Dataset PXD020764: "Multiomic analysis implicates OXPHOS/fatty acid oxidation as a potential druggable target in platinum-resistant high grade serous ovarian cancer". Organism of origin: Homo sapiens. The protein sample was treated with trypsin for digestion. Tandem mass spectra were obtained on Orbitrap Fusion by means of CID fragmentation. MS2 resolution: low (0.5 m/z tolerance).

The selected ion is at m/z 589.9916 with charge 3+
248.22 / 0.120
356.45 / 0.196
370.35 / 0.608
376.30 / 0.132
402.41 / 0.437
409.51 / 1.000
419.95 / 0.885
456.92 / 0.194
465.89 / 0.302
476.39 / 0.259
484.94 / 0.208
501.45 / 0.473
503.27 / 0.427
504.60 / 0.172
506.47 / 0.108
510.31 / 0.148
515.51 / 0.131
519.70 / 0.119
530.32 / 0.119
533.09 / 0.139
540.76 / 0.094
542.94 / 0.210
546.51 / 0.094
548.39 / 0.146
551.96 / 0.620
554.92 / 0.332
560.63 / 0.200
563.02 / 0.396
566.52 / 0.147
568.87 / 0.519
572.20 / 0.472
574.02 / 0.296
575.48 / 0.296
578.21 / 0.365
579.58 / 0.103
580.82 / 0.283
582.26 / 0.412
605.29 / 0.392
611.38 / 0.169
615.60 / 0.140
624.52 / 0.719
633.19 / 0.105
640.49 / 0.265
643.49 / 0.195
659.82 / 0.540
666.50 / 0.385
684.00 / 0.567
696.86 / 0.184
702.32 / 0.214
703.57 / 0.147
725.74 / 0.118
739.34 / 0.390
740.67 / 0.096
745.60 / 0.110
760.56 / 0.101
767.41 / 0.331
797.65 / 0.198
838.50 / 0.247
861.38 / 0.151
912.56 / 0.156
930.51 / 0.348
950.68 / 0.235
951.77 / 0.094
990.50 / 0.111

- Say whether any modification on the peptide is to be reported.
  Yes, this peptide carries a TMT 6/10/11-plex tag on the N-terminus and acetylation on K13.

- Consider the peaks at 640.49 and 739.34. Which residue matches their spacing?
  Here the gap is 98.85, a match for valine (V) with its residue mass of 99.07.

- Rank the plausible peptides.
  (+229.16)-GAAPNVVYTYTGK(+42.01)R
Assignment confidence: very strong
Other possibilities: none in contention

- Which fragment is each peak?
    402.41 y3
  503.27 y4
  666.50 y5
  767.41 y6
  930.51 y7
  465.89 y7^2
  515.51 y8^2
  640.49 b5
  739.34 b6
  838.50 b7
  419.95 b7^2
  501.45 b8^2
  551.96 b9^2
  684.00 b11^2
  797.65 b13^2
  542.94 b9-H2O^2
  624.52 b10-H2O^2
  703.57 b12-H2O^2

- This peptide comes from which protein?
  Cleavage and polyadenylation specificity factor subunit 6 (CPSF6, Q16630), residues 67 to 80.

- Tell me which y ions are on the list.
  y3, y4, y5, y6, y7 and y8.